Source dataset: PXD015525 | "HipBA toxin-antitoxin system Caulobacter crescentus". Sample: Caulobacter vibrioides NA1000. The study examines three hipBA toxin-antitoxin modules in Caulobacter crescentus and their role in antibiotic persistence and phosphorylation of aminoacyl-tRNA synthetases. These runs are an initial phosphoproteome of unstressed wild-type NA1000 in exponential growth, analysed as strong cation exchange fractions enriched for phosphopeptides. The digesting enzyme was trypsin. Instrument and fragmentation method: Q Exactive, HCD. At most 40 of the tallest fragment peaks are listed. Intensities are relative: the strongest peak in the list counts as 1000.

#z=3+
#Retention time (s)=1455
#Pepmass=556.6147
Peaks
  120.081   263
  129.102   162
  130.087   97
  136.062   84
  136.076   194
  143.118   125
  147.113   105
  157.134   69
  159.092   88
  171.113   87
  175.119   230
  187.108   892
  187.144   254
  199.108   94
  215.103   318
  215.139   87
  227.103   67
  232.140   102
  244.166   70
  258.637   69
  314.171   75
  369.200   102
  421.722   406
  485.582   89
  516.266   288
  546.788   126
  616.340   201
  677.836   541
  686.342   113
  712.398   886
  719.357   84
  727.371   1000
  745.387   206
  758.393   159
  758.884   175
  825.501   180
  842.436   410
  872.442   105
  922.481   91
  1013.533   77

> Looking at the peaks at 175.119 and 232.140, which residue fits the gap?
It works out to 57.021, which fits glycine (G) (residue mass 57.021).

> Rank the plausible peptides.
DVVFDRGSYIFHGR
Estimated probability: 99%

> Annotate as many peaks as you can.
* 120.08 = Imm-F
* 136.08 = Imm-Y
* 175.12 = y(1)
* 187.11 = a(2)
* 215.10 = b(2)
* 232.14 = y(2)
* 258.64 = y(4)^2
* 314.17 = b(3)
* 369.20 = y(3)
* 516.27 = y(4)
* 546.79 = y(9)^2
* 677.84 = y(11)^2
* 727.37 = y(12)^2

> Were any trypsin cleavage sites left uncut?
The sequence shows 1: after R6.